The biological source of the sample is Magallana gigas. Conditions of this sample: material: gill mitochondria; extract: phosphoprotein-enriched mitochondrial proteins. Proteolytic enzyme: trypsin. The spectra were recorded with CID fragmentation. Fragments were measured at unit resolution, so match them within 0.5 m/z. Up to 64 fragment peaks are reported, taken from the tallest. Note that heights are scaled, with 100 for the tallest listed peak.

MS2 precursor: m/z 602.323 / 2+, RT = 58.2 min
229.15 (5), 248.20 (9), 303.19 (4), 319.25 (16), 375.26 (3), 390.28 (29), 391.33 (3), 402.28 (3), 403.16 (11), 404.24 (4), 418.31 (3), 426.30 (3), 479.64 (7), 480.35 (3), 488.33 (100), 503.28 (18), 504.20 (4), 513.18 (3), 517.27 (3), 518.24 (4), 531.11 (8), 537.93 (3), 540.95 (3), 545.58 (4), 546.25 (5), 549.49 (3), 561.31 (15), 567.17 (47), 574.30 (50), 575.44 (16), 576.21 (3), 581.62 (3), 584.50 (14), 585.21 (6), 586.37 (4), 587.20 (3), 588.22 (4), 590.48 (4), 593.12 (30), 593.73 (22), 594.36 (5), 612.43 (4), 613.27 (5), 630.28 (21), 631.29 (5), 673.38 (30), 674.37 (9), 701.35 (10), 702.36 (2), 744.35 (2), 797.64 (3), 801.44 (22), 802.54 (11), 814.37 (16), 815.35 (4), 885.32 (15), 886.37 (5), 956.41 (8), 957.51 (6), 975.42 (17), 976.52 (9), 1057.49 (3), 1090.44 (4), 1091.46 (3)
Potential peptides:
* LDC(+71.04)QVALAATK	strong
Share of listed intensity explained: 73% | Bonds covered: 10 of 10 | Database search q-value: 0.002 | Precursor neutral mass: 1202.631 Da | Order not shown by the fragments: none
Peak identities:
229.15 5 b2
248.20 9 y2
303.19 4 ?
319.25 16 y3
375.26 3 a3
390.28 29 y4
391.33 3 y4 M+1
402.28 3 ?
403.16 11 b3
404.24 4 b3 M+1
418.31 3 ?
426.30 3 ?
479.64 7 ?
480.35 3 ?
488.33 100 y9^2+
503.28 18 y5
504.20 4 y5 M+1
513.18 3 b4-H2O
517.27 3 ?
518.24 4 ?
531.11 8 b4
537.93 3 ?
540.95 3 ?
545.58 4 ?
546.25 5 ?
549.49 3 ?
561.31 15 ?
567.17 47 ?
574.30 50 y6
575.44 16 y6 M+1
576.21 3 ?
581.62 3 ?
584.50 14 ?
585.21 6 ?
586.37 4 ?
587.20 3 ?
588.22 4 ?
590.48 4 ?
593.12 30 precursor-H2O^2+
593.73 22 ?
594.36 5 ?
612.43 4 ?
613.27 5 b5-NH3
630.28 21 b5
631.29 5 b5 M+1
673.38 30 y7
674.37 9 y7 M+1
701.35 10 b6
702.36 2 b6 M+1
744.35 2 ?
797.64 3 ?
801.44 22 y8
802.54 11 y8 M+1
814.37 16 b7
815.35 4 b7 M+1
885.32 15 b8
886.37 5 b8 M+1
956.41 8 b9
957.51 6 ?
975.42 17 y9
976.52 9 y9 M+1
1057.49 3 b10
1090.44 4 y10
1091.46 3 y10 M+1